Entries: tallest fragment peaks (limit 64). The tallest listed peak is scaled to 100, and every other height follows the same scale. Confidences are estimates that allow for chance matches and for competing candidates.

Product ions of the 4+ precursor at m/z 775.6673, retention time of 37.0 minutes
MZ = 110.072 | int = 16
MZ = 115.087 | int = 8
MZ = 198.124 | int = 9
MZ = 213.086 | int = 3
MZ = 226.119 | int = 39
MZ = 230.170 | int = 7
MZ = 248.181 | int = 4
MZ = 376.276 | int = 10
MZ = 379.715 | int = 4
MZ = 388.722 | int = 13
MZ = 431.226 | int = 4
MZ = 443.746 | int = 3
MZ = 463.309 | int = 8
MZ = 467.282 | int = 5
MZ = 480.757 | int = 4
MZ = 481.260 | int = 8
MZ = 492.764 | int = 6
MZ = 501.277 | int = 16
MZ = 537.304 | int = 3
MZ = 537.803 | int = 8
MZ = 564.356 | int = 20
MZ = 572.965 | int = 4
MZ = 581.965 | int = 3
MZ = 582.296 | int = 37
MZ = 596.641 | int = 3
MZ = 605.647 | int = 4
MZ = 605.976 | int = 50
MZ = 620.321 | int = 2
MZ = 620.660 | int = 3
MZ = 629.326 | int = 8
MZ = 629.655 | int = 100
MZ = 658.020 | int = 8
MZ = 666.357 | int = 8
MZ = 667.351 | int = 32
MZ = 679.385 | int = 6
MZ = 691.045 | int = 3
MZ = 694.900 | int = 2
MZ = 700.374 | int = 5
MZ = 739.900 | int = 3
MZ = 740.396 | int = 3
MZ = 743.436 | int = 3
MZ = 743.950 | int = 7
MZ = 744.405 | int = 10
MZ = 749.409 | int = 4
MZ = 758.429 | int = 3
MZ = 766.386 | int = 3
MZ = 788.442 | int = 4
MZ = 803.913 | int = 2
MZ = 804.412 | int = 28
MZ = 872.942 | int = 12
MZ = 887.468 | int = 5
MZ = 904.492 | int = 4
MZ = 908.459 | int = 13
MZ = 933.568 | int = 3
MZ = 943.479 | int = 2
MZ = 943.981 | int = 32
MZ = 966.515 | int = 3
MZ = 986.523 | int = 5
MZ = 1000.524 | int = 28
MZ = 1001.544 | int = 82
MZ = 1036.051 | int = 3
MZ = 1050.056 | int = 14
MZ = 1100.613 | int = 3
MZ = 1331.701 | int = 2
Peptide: [+229.1629]-MQSK[+229.1629]PGEDFEHAALVPQPDTSK[+229.1629] (99%)
Modifications: a TMT 6/10/11-plex tag on the N-terminus, a TMT 6/10/11-plex tag on K4 and a TMT 6/10/11-plex tag on K22 | Formula: C128[13C]12H222N31[15N]3O42S | Precursor error: +2.8 ppm | Source protein: Microtubule-associated protein 2 (Map2, P15146) | Organism: Rattus norvegicus | Order not shown by the fragments: M1-K4, P5-D8, F9-E10
Marked peaks: 376.28 is y1 +K[+229.1629], 463.31 is y2 +S, 564.36 is y3 +T, 679.39 is y4 +D, 388.72 is y5(2+) +P, 904.49 is y6 +Q, 1001.54 is y7 +P, 501.28 is y7(2+), 1100.61 is y8 +V, 933.57 is b4, 467.28 is b4(2+), 1331.70 is b8, 666.36 is b8(2+), 804.41 is b10(2+) +FE, 872.94 is b11(2+) +H, 582.30 is b11(3+), 908.46 is b12(2+) +A, 605.98 is b12(3+), 943.98 is b13(2+) +A, 629.66 is b13(3+), 1000.52 is b14(2+) +L, 667.35 is b14(3+), 1050.06 is b15(2+) +V, 700.37 is b15(3+), 758.43 is y5-H2O, 379.72 is y5-H2O(2+), 887.47 is y6-NH3, 443.75 is y6-H2O(2+), 492.76 is y7-NH3(2+), 198.12 is int(PQ-CO), 213.09 is int(PD), 226.12 is int(PQ), 110.07 is imm. H, 230.17 is intact tag

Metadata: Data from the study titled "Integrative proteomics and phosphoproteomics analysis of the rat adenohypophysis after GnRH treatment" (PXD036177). The biological source of the sample is Rattus norvegicus. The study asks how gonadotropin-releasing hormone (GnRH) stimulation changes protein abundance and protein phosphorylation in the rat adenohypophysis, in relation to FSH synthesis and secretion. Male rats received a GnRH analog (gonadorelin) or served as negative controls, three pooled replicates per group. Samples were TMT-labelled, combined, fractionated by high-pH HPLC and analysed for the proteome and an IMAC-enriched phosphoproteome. Experimental condition: material: adenohypophysis; multiplexed conditions: negative control and GnRH (gonadorelin) treated. Peptides were produced with trypsin as the protease. Run on Q Exactive HF, fragmented with HCD.